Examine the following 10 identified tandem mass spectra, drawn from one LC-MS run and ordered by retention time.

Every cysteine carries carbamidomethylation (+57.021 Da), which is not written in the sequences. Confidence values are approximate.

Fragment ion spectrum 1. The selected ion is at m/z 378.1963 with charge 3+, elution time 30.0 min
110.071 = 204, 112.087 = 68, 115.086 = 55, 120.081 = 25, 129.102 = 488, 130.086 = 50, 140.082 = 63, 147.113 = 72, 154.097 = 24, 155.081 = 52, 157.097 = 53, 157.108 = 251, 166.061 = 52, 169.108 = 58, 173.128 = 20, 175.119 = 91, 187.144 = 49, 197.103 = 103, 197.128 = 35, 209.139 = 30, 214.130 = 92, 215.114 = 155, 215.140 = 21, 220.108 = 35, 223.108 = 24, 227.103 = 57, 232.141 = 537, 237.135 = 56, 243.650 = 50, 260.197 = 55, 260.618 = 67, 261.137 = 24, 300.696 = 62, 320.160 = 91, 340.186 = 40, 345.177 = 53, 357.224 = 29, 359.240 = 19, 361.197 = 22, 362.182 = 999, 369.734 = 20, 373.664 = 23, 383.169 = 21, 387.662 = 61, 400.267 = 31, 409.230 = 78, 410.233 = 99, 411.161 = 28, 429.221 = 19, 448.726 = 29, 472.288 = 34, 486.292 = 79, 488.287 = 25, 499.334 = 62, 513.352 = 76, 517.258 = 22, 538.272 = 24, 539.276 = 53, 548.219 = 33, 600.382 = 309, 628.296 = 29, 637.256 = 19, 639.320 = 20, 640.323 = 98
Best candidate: VHGESHPELK 0.90
Observed mass: 1131.567 Da
Assignments: 110.07 (imm(H)), 129.10 (y1-H2O), 130.09 (y1-NH3), 147.11 (y1), 209.14 (a2), 237.14 (b2), 243.65 (y4++), 260.20 (y2), 345.18 (y9+++), 448.73 (y8++), 486.29 (y4), 517.26 (y9++)

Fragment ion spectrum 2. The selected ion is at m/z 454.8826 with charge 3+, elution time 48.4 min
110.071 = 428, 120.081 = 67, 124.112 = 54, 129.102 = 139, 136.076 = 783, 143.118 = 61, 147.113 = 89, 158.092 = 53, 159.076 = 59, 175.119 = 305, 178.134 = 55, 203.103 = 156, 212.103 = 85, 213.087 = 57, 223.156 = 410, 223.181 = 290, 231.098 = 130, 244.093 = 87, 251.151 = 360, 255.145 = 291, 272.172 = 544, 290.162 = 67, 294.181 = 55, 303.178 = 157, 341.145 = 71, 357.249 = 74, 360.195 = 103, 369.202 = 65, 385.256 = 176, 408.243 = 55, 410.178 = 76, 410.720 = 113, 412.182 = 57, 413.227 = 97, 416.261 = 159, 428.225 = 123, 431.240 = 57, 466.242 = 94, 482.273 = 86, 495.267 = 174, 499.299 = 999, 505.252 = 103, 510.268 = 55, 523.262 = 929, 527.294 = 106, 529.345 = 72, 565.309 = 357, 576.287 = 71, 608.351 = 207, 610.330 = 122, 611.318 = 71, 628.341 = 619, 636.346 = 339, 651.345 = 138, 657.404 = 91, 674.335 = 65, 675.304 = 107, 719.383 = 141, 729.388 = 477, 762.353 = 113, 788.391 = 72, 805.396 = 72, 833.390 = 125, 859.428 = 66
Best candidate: YPNEALDEHFK 0.90
Observed mass: 1361.626 Da
Assignments: 110.07 (imm(H)), 120.08 (imm(F)), 129.10 (y1-H2O), 136.08 (imm(Y)), 147.11 (y1), 294.18 (y2), 413.23 (y3-H2O), 431.24 (y3), 675.30 (y5), 788.39 (y6), 859.43 (y7)

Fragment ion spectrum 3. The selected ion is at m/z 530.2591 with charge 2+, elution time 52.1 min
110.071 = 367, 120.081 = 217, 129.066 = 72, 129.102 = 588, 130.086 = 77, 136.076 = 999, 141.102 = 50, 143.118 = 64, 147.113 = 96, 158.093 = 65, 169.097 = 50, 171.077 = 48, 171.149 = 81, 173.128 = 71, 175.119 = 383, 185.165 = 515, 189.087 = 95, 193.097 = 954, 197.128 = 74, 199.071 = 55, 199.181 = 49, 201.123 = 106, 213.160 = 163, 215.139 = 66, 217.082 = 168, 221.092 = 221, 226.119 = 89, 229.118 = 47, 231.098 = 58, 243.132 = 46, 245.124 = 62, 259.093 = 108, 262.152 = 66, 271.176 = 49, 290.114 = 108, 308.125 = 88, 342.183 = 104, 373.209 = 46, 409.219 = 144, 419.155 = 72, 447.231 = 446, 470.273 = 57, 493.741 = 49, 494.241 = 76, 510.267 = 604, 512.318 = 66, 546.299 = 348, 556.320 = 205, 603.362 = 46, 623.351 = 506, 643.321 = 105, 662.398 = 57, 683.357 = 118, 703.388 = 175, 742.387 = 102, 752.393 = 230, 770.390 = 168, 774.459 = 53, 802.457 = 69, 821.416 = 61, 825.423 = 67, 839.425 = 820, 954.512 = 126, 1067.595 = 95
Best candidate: GYSEITFSR 0.99
Observed mass: 1058.504 Da
Assignments: 120.08 (imm(F)), 136.08 (imm(Y)), 158.09 (y1-NH3), 175.12 (y1), 189.09 (internal-SE-CO), 193.10 (a2), 197.13 (internal-IT-H2O), 199.07 (internal-SE-H2O), 215.14 (internal-IT), 217.08 (internal-SE), 221.09 (b2), 243.13 (internal-EI), 245.12 (y2-NH3), 262.15 (y2), 290.11 (b3-H2O), 308.13 (b3), 409.22 (y3), 419.16 (b4-H2O), 510.27 (y4), 623.35 (y5), 752.39 (y6), 821.42 (y7-H2O), 839.43 (y7)

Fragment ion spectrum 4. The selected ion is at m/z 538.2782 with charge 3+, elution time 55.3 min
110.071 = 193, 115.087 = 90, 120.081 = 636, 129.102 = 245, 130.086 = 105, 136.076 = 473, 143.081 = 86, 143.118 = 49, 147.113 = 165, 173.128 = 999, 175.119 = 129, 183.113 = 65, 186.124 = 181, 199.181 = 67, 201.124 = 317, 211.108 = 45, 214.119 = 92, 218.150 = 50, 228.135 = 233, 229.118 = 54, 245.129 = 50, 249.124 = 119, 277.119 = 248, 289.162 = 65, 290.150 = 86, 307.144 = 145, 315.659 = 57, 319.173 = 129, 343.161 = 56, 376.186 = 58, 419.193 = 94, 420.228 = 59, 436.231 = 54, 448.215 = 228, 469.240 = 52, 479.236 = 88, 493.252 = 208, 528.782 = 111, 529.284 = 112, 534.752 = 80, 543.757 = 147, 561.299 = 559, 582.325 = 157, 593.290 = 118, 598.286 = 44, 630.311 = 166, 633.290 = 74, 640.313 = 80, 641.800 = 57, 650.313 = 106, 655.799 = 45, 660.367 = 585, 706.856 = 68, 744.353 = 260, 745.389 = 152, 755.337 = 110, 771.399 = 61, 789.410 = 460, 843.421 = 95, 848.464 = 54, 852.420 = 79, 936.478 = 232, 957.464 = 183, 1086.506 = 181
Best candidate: SILNVENVNHGFGGR 0.99
Observed mass: 1611.813 Da
Assignments: 110.07 (imm(H)), 120.08 (imm(F)), 173.13 (a2), 175.12 (y1), 183.11 (b2-H2O), 186.12 (internal-NV-CO), 201.12 (b2), 211.11 (internal-VE-H2O), 214.12 (internal-NV), 228.14 (internal-LN), 229.12 (internal-VE), 289.16 (y3), 307.14 (y6-NH3++), 315.66 (y6++), 343.16 (internal-NVE), 436.23 (y4), 479.24 (y9++), 493.25 (y5), 534.75 (y10-H2O++), 543.76 (y10++), 593.29 (y11++), 630.31 (y6), 641.80 (y12-NH3++), 650.31 (y12++), 706.86 (y13++), 744.35 (y7), 843.42 (y8), 957.46 (y9), 1086.51 (y10)

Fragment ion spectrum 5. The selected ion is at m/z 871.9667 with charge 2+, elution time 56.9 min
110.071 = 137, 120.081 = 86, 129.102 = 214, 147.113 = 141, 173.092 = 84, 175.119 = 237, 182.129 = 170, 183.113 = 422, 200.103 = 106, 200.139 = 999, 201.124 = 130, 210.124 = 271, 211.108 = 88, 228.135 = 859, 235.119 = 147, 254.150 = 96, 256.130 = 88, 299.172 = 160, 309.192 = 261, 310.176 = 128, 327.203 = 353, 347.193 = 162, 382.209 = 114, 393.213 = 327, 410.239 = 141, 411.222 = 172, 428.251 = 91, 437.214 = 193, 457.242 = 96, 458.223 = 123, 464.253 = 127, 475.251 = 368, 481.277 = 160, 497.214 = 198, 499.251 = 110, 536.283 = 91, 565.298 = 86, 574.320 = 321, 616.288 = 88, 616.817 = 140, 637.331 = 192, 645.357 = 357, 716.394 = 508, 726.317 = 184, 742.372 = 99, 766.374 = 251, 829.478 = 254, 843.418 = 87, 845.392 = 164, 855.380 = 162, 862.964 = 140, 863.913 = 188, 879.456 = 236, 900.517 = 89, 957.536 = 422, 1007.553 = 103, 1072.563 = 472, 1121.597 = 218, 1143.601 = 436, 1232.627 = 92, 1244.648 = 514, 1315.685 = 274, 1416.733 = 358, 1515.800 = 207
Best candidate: QVVTATADGAIAAVQAEK 0.99
Observed mass: 1741.919 Da
Assignments: 129.10 (y1-H2O), 147.11 (y1), 173.09 (internal-TA), 183.11 (internal-VT-H2O), 200.10 (internal-QA), 200.14 (a2), 201.12 (internal-VT), 210.12 (b2-H2O), 211.11 (b2-NH3), 228.14 (b2), 299.17 (internal-AVQ), 309.19 (b3-H2O), 310.18 (b3-NH3), 327.20 (b3), 347.19 (y3), 410.24 (b4-H2O), 411.22 (b4-NH3), 428.25 (b4), 457.24 (y4-H2O), 458.22 (y4-NH3), 475.25 (y4), 481.28 (b5-H2O), 574.32 (y5), 645.36 (y6), 716.39 (y7), 829.48 (y8), 843.42 (b9), 862.96 (p-H2O++), 900.52 (y9), 957.54 (y10), 1072.56 (y11), 1143.60 (y12), 1244.65 (y13), 1315.69 (y14), 1416.73 (y15), 1515.80 (y16)

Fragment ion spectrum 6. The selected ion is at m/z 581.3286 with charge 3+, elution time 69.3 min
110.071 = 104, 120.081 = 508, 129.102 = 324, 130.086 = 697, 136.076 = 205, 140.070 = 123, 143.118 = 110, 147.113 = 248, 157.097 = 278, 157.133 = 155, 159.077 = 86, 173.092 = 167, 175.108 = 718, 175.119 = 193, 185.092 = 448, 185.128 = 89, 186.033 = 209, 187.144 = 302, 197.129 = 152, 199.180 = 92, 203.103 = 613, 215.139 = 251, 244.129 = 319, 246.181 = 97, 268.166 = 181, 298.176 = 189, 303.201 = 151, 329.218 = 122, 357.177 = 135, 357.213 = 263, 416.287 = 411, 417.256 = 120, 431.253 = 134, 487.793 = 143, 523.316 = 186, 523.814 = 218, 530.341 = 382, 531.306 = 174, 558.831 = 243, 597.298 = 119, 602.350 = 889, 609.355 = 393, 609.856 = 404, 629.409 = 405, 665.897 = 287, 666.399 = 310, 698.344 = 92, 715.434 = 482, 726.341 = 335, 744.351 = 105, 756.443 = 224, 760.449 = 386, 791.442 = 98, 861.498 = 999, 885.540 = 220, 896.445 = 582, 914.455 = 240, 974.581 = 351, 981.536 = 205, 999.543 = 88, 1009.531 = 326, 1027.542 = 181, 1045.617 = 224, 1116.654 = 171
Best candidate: ETLDREIGLIADLGVK 0.99
Observed mass: 1740.964 Da
Assignments: 129.10 (y1-H2O), 130.09 (y1-NH3), 147.11 (y1), 203.10 (a2), 246.18 (y2), 303.20 (y3), 357.18 (internal-ADLG), 416.29 (y4), 597.30 (b5-H2O), 602.35 (y6), 715.43 (y7), 726.34 (b6-H2O), 744.35 (b6), 756.44 (y14++), 885.54 (y9), 896.45 (b8-H2O), 914.46 (b8), 999.54 (a9), 1009.53 (b9-H2O), 1027.54 (b9)

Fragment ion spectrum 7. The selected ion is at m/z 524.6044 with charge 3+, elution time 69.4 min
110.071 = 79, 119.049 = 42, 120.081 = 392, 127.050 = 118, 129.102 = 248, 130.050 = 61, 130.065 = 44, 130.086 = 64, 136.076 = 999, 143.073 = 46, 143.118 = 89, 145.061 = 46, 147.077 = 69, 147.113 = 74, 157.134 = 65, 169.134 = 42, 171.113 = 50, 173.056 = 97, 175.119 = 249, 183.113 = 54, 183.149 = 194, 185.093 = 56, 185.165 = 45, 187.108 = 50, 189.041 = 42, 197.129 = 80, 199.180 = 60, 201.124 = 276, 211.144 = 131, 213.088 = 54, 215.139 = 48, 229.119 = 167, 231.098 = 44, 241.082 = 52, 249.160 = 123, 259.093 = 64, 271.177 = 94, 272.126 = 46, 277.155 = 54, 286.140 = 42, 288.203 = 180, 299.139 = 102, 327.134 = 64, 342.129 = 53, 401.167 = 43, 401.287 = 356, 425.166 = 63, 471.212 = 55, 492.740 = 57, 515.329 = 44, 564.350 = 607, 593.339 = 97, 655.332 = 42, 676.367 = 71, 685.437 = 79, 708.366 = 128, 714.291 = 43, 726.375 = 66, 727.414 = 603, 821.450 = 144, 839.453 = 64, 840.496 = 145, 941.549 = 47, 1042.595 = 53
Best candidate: GDVEETTLYYIIR 0.99
Observed mass: 1570.791 Da
Assignments: 136.08 (imm(Y)), 145.06 (a2), 173.06 (b2), 175.12 (y1), 197.13 (internal-TL-H2O), 201.12 (internal-VE-CO), 213.09 (internal-ET-H2O), 215.14 (internal-TL), 229.12 (internal-VE), 231.10 (internal-ET), 241.08 (internal-EE-H2O), 249.16 (internal-LY-CO), 259.09 (internal-EE), 271.18 (y2-NH3), 272.13 (b3), 277.16 (internal-LY), 288.20 (y2), 299.14 (internal-YY-CO), 327.13 (internal-YY), 401.17 (b4), 401.29 (y3), 564.35 (y4), 714.29 (b7-H2O), 727.41 (y5), 840.50 (y6), 941.55 (y7), 1042.60 (y8)

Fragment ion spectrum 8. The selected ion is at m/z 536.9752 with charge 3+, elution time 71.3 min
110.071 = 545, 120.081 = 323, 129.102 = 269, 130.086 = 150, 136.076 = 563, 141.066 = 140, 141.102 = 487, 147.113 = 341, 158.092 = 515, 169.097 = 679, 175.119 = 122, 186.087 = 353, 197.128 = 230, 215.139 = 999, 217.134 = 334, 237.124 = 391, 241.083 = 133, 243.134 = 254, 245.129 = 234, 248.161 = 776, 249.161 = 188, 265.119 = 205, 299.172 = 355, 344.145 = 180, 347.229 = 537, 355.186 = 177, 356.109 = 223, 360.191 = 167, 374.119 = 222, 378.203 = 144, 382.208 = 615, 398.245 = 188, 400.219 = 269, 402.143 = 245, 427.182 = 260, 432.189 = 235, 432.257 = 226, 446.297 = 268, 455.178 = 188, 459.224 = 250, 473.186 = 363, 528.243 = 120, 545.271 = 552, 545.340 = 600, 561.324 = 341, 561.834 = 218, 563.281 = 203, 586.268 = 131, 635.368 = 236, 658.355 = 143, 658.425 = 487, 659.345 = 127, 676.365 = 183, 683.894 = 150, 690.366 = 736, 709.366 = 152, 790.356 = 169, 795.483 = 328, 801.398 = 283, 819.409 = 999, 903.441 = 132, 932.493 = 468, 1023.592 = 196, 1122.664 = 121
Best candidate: EIPFVDLHIISVAR 0.99
Observed mass: 1607.904 Da
Assignments: 110.07 (imm(H)), 120.08 (imm(F)), 158.09 (y1-NH3), 175.12 (y1), 215.14 (a2), 243.13 (b2), 398.25 (y7++), 432.26 (y4), 459.22 (internal-PFVD), 545.34 (y5), 561.83 (y10++), 635.37 (y11++), 658.43 (y6), 683.89 (y12++), 709.37 (internal-PFVDLH), 795.48 (y7), 1023.59 (y9), 1122.66 (y10)
Probably mixed in: NALTYLLEEDVVTK, 3+, precursor 536.62. Ions: 147.11 (y1), 186.09 (b2), 248.16 (y2), 299.17 (b3), 347.23 (y3), 400.22 (b4), 446.30 (y4), 561.32 (y5), 563.28 (b5), 676.37 (b6), 690.37 (y6), 819.41 (y7), 932.49 (y8)

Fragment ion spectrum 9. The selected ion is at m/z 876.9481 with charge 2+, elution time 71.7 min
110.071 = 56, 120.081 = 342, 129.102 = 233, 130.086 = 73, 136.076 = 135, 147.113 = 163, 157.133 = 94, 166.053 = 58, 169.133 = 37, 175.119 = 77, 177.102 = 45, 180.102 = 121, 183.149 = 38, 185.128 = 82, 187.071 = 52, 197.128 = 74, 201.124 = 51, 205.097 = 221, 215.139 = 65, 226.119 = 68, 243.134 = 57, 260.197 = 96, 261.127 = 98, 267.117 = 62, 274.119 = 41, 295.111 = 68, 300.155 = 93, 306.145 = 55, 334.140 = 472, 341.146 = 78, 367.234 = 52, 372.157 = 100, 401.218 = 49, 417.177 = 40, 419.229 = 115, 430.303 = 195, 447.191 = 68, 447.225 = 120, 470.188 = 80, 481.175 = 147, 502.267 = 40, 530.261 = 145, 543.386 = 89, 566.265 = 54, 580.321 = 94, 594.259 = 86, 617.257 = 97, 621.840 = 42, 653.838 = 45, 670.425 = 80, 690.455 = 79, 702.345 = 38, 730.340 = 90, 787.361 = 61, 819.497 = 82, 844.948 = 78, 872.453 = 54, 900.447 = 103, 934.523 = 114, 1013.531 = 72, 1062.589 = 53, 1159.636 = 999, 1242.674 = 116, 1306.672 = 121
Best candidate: FGEIM[+15.9949]PQDEFIGLIK 0.99
Observed mass: 1751.882 Da
Assignments: 120.08 (imm(F)), 129.10 (y1-H2O), 130.09 (y1-NH3), 147.11 (y1), 177.10 (a2), 187.07 (internal-GE), 205.10 (b2), 215.14 (internal-EI-CO), 226.12 (internal-PQ), 243.13 (internal-EI), 260.20 (y2), 261.13 (internal-IM[+15.9949]), 300.16 (internal-GEI), 306.15 (a3), 334.14 (b3), 341.15 (internal-PQD), 419.23 (a4), 430.30 (y4), 447.19 (internal-GEIM[+15.9949]), 447.23 (b4), 470.19 (internal-PQDE), 530.26 (b5-CH4SO), 543.39 (y5), 566.27 (a5), 580.32 (y10++), 594.26 (b5), 617.26 (internal-PQDEF), 621.84 (y11-CH4SO++), 653.84 (y11++), 690.46 (y6), 730.34 (internal-PQDEFI), 819.50 (y7), 844.95 (p-CH4SO++), 934.52 (y8), 1062.59 (y9), 1159.64 (y10), 1242.67 (y11-CH4SO), 1306.67 (y11)

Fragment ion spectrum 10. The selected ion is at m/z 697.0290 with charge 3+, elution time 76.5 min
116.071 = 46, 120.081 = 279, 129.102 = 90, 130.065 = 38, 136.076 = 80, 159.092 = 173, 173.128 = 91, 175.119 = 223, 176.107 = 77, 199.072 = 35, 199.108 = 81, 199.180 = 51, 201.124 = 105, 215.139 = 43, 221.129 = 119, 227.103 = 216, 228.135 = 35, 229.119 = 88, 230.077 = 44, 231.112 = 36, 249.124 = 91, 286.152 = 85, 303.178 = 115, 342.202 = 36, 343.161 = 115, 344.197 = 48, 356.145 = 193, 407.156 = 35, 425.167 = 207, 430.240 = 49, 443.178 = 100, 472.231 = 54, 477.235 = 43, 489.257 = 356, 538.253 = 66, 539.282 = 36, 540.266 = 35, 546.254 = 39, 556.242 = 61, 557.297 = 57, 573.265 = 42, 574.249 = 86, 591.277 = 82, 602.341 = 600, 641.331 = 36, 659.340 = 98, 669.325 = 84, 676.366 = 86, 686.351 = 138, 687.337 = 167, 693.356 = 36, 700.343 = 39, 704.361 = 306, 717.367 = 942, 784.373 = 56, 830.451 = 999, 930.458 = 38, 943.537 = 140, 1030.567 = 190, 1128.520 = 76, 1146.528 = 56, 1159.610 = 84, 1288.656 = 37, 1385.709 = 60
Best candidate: FTLDNLPEESIIDLWQR 0.90
Observed mass: 2088.065 Da
Assignments: 120.08 (imm(F)), 159.09 (imm(W)), 173.13 (internal-SI-CO), 175.12 (y1), 199.11 (internal-PE-CO), 201.12 (internal-SI), 215.14 (internal-TL), 221.13 (a2), 227.10 (internal-PE), 228.14 (internal-NL), 229.12 (internal-LD), 230.08 (internal-DN), 231.11 (b2-H2O), 249.12 (b2), 286.15 (y2-NH3), 303.18 (y2), 342.20 (internal-IID), 343.16 (internal-LDN), 344.20 (b3-H2O), 356.15 (internal-PEE), 443.18 (internal-PEES), 472.23 (y3-NH3), 477.24 (b4), 489.26 (y3), 573.27 (b5-H2O), 574.25 (b5-NH3), 591.28 (b5), 602.34 (y4), 676.37 (a6), 686.35 (b6-H2O), 687.34 (b6-NH3), 693.36 (y11++), 700.34 (y5-NH3), 704.36 (b6), 717.37 (y5), 830.45 (y6), 930.46 (b8), 943.54 (y7), 1030.57 (y8), 1128.52 (b10-H2O), 1146.53 (b10), 1159.61 (y9), 1288.66 (y10), 1385.71 (y11)

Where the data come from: Proteolysis: trypsin. The fragmentation method was HCD, and the measurements were made on Orbitrap Exploris 480.